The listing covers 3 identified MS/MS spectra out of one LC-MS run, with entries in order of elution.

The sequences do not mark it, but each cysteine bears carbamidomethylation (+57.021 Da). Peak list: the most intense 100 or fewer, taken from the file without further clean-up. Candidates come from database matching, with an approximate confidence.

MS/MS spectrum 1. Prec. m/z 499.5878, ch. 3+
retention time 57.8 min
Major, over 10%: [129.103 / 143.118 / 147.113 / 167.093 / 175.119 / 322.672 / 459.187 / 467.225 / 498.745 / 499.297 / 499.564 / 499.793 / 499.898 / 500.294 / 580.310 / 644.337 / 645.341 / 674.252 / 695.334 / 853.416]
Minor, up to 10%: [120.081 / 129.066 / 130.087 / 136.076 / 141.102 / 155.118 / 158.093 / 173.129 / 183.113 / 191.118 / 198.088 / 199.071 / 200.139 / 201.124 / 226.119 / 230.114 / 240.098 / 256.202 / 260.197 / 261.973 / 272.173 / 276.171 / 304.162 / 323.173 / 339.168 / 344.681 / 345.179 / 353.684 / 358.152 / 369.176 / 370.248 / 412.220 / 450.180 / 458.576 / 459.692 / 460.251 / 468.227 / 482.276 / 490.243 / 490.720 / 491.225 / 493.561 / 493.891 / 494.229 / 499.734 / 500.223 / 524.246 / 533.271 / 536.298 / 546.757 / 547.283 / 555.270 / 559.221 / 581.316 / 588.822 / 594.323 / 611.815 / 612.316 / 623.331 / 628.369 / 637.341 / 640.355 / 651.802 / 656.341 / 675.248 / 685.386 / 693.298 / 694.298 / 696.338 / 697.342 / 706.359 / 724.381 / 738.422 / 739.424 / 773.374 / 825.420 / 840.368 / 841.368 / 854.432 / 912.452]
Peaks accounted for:
y1-NH3: 158.093
y1: 175.119
y6++: 322.672
y6++ 13C: 323.173
b7-H2O++: 353.684
y4: 460.251
b9-NH3++: 467.225
b5: 536.298
y5: 547.283
b6: 637.341
y6: 644.337
y6 13C: 645.341
b7-H2O: 706.359
b7: 724.381
y7: 773.374
a8: 825.420
b8: 853.416
Best hit: RPPANTSEPSGLDR (99%)
Precursor mass error: +2.4 ppm; Share of listed intensity explained: 19%; Precursor neutral mass: 1495.742 Da

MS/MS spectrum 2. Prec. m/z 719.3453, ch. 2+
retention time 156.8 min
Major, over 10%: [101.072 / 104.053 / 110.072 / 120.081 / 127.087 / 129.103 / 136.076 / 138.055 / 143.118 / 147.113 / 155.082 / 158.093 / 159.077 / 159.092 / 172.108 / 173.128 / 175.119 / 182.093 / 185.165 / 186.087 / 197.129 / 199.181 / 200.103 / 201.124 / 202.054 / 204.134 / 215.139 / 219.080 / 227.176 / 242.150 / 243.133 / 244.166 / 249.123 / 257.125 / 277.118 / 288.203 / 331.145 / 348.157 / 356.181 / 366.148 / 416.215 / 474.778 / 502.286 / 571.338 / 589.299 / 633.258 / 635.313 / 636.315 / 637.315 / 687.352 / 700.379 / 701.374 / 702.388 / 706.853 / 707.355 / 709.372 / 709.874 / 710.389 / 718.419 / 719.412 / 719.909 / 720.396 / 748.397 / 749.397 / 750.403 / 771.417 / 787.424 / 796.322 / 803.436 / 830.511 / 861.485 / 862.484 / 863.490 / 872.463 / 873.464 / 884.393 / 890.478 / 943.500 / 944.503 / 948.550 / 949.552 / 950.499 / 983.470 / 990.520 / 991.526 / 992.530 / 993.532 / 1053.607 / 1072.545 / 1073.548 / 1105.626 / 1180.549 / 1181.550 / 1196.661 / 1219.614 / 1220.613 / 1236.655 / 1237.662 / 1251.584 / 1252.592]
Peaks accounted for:
immonium M: 104.053
immonium F: 120.081
b2-CH4SO: 155.082
y1-NH3: 158.093
immonium W: 159.092
y1: 175.119
b2: 219.080
y2: 288.203
int(FEA): 348.157
b3: 366.148
y4: 571.338
prec-CH4SO++: 687.352
y5: 700.379
y6: 771.417
y7: 872.463
y7 13C: 873.464
y8: 943.500
y8 13C: 944.503
y9: 1072.545
y9 13C: 1073.548
y10: 1219.614
y10 13C: 1220.613
Best hit: AM[Oxidation]FEATAEPWLR (99%)
Precursor mass error: +0.1 ppm; Share of listed intensity explained: 28%; Precursor neutral mass: 1436.676 Da

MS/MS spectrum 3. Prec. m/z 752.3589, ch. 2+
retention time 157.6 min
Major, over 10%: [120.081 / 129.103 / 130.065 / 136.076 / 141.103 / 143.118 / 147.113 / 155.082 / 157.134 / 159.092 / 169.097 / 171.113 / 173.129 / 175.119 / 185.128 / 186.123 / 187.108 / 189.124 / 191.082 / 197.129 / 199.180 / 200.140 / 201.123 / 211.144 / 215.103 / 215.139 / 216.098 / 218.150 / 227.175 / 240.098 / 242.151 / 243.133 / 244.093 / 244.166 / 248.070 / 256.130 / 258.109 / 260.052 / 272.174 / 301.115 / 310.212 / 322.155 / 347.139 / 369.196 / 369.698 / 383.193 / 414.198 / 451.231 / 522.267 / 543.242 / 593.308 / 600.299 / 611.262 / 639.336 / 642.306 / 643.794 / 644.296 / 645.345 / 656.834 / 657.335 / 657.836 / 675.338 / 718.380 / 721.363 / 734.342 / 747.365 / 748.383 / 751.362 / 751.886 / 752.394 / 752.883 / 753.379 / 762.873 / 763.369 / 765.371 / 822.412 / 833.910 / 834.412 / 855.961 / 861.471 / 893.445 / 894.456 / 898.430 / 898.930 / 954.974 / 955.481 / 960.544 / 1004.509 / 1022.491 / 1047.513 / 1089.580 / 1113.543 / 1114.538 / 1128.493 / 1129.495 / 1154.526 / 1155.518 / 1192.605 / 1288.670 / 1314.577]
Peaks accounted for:
immonium F: 120.081
y1: 175.119
a2: 197.129
y3: 451.231
y4: 522.267
y5: 593.308
b5: 611.262
y6: 721.363
y7: 822.412
y8: 893.445
y8 13C: 894.456
y9: 1022.491
Best hit: [Gln->pyro-Glu]-QLEQEATQAAFER (90%)
Precursor mass error: +2.1 ppm; Share of listed intensity explained: 12%; Precursor neutral mass: 1502.703 Da

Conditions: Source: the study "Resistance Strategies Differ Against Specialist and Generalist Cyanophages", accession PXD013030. Sample conditions: organism: Synechococcus; treatment: cyanophage infection. Proteolytic enzyme: trypsin. Mass spectrometer: Q Exactive. Fragmentation method: HCD.